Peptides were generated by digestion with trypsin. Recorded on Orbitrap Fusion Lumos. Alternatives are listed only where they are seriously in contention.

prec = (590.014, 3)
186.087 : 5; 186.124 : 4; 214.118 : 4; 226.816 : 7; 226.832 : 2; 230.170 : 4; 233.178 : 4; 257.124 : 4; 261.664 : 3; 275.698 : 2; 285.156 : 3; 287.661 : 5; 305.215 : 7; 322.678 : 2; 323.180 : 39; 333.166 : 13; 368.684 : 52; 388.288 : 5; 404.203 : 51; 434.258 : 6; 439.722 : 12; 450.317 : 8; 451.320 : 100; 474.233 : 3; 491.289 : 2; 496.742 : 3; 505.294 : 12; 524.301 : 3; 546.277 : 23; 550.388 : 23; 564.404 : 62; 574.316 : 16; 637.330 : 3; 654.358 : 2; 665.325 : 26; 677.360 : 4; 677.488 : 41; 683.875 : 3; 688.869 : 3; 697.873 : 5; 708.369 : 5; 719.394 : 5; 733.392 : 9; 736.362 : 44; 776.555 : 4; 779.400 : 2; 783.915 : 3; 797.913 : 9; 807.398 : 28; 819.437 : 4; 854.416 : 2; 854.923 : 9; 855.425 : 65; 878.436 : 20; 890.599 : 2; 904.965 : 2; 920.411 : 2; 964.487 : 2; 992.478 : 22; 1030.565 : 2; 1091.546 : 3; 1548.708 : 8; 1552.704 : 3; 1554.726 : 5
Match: (tmtpro)-EAC(cam)AAANVLLK(tmtpro)
Match probability: 99%
Mods: a TMTpro tag on the N-terminus, carbamidomethylation on C3 and a TMTpro tag on K11
Elemental formula: C65[13C]14H136N16[15N]4O22S
Monoisotopic mass: 1767.0210 Da
Intensity explained: 49%
Precursor neutral mass: 1767.020 Da
Fragment annotation:
186.087  internal AN
186.124  internal NV-CO
214.118  internal NV
257.124  internal AAN
285.156  internal ANV
305.215  tag ion
434.258  b1
451.320  y1
505.294  b2
564.404  y2
637.330  a3
665.325  b3
677.488  y3
708.369  a4
736.362  b4
776.555  y4
779.400  a5
807.398  b5
878.436  b6
890.599  y5
964.487  a7
992.478  b7
1091.546  b8